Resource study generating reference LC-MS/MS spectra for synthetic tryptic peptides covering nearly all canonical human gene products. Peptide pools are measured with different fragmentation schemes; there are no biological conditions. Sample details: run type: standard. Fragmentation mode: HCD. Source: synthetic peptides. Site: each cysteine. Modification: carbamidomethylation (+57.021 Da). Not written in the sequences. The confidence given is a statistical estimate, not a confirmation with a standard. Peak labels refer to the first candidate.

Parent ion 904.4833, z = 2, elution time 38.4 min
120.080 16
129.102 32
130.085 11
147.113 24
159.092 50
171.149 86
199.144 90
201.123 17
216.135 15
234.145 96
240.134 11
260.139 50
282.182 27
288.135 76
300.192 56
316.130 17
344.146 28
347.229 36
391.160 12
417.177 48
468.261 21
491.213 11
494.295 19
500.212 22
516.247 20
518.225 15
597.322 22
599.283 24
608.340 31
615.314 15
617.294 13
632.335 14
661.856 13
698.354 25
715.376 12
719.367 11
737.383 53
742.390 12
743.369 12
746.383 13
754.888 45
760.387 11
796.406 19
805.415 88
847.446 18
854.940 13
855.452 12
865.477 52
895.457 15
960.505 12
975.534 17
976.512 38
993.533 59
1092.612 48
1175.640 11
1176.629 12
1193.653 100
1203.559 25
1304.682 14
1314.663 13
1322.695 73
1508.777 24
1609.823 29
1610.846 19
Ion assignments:
y1: 147.113
y2: 234.145
y3: 347.229
y4: 494.295
y5: 608.340
y6: 737.383
y7: 865.477
y8: 993.533
y9: 1092.612
y10: 1193.653
y11: 1322.695
y11^2: 661.856
y12: 1508.777
y12^2: 754.888
y13: 1609.823
y13^2: 805.415
b2: 199.144
b3: 300.192
b5: 615.314
b11: 1314.663
y1-H2O: 129.102
y1-NH3: 130.085
y2-H2O: 216.135
y6-H2O: 719.367
y8-H2O: 975.534
y8-NH3: 976.512
y10-H2O: 1175.640
y10-NH3: 1176.629
y11-H2O: 1304.682
y12-NH3^2: 746.383
y13-H2O^2: 796.406
b3-H2O: 282.182
b4-H2O: 468.261
b6-H2O: 698.354
a2: 171.149
internal VT: 201.123
internal TW-CO: 260.139
internal TW: 288.135
internal WE: 316.130
internal ENF: 391.160
internal TWE: 417.177
internal VTWE: 516.247
internal TWET: 518.225
immonium F: 120.080
immonium W: 159.092
Proposed sequence: VVTWETVQKENFLSK [99%]
Modified residues: none; Elemental formula: C83H130N20O25; Mass error: +0.2 ppm; Cleavages seen: 13 of 14; Observed mass: 1806.952 Da; Order not shown by the fragments: none